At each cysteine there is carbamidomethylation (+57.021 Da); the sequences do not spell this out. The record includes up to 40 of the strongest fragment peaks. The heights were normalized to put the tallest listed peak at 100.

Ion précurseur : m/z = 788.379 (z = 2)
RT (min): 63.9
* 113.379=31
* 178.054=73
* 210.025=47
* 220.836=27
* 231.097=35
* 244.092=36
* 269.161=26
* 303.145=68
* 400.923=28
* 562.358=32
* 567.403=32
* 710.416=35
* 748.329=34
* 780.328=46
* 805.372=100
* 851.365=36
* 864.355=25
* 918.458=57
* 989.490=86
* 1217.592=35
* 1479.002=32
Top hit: TEQDLALGTDAEGQK, 0.90
Modifications: none | Molecular formula: C64H106N18O28 | Calculated monoisotopic mass: 1574.7424 Da | Intensity explained: 34% | Cleavages seen: 5 of 14 | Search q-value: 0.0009 | Precursor neutral mass: 1574.743 Da
Identified fragments:
231.097	b2
805.372	y8
918.458	y9
989.490	y10
1217.592	y12

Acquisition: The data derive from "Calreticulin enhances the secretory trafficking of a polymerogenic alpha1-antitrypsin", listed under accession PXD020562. The analysed material came from Homo sapiens. Conditions of this sample: strain: Huh7.5; material: hepatoma cells; treatment: transfected with eYFP-ATZ; extract: GFP-Trap pull-down of eYFP-ATZ. Enzyme: trypsin. Which fragmentation method? HCD.